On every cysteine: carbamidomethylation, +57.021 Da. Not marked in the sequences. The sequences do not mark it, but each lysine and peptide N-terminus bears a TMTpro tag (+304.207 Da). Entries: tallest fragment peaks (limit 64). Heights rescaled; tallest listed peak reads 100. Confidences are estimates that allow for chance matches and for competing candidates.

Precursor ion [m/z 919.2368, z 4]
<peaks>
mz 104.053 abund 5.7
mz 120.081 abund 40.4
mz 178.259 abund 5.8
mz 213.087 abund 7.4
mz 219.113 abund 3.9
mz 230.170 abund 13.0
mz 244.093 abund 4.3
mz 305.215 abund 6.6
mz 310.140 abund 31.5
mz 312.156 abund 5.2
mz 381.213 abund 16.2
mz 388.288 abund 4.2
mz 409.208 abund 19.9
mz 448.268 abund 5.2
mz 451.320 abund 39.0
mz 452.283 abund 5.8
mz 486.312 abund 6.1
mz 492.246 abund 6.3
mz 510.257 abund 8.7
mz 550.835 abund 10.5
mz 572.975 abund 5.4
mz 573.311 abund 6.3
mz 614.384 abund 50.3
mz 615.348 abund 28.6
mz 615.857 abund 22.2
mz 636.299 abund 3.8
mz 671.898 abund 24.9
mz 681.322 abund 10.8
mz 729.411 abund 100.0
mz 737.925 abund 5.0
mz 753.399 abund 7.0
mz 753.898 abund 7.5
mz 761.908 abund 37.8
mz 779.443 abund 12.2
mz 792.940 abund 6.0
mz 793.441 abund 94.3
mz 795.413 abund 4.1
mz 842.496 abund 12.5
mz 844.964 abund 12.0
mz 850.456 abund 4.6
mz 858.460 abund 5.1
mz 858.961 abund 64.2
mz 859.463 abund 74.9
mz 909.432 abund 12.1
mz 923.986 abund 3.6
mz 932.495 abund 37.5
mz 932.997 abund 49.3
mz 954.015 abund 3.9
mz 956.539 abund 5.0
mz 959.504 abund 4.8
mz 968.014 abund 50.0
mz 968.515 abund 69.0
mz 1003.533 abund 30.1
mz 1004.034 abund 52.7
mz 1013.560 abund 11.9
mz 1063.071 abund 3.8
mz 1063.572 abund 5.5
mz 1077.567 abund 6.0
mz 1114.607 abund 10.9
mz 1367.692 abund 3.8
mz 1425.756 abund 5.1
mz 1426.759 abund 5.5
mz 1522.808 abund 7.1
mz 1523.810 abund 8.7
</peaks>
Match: unidentified
Precursor neutral mass: 3672.918 Da

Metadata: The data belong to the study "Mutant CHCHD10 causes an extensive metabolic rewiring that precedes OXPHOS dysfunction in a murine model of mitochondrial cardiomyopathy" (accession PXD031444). Taxonomy: Mus musculus. Sample details: material: heart. The digestion used trypsin. Run on Orbitrap Fusion Lumos, fragmented with HCD.